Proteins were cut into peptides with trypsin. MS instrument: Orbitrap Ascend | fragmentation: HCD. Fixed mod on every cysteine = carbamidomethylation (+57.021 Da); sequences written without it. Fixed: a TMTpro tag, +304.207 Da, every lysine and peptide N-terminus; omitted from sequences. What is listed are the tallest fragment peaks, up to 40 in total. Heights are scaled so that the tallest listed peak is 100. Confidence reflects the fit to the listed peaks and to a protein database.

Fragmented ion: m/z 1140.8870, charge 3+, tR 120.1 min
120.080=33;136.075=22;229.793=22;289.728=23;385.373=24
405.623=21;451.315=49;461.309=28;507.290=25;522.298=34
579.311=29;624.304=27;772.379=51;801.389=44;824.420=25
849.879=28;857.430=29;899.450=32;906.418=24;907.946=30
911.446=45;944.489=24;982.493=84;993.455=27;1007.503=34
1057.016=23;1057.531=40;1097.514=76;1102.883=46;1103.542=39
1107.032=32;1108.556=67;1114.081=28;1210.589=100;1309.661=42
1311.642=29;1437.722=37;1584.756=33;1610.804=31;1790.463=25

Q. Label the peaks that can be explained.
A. y5 (624.30) | y7 +SL (824.42) | y8 +S (911.45) | y9 +A (982.49) | y10 +D (1097.51) | y11 +L (1210.59) | y12 +V (1309.66) | y13 +Q (1437.72) | b1 +R (461.31) | b12 2+ (849.88) | b13 2+ +L (906.42) | b8-H3PO4 2+ (579.31) | b11-H3PO4 2+ (772.38) | b13-H3PO4 2+ (857.43) | b14-H3PO4 2+ (907.95) | b16-H3PO4 2+ (1007.50) | immonium F (120.08)

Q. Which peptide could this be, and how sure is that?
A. RVLS(+79.97)GQDDEEQGLTAQVLDASSLSFNTR
Confidence: 0.99
Also possible: none close

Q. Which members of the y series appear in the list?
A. y5, y7, y8, y9, y10, y11, y12 and y13.

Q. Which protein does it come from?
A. Vesicle transport protein SFT2A (SFT2D1, Q8WV19, Homo sapiens), residues 6 to 33.